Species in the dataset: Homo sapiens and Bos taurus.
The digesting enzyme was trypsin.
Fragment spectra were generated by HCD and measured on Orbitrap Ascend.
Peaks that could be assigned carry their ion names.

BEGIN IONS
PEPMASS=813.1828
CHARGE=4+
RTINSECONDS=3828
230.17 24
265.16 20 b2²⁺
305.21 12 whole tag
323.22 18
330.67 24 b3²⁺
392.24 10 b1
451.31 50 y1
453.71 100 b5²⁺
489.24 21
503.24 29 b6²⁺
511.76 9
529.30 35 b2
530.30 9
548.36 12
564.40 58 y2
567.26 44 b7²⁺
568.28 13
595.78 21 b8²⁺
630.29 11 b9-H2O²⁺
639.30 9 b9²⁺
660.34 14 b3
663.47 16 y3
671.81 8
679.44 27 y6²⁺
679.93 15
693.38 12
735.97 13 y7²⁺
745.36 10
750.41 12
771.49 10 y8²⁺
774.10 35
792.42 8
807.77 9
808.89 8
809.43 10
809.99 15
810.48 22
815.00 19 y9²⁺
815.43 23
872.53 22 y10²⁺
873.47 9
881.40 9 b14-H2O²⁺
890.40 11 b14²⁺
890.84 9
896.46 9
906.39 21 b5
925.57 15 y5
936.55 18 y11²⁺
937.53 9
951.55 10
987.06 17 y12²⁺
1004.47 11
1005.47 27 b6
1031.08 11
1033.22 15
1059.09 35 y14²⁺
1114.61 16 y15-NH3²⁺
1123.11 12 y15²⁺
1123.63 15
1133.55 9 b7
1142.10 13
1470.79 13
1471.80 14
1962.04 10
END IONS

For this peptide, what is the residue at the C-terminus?
K, lysine.

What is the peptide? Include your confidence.
[TMTpro]-SHMMDVQGSTQDSAIK[TMTpro]DFVLK[TMTpro]
Certainty: confident

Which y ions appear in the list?
y1, y2, y3, y5, y6, y7, y8, y9, y10, y11, y12, y14 and y15.

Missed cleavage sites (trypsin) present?
The number of missed sites is 1: after K16.

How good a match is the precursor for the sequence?
Calculated m/z 813.1912 implies an error of -10.3 ppm.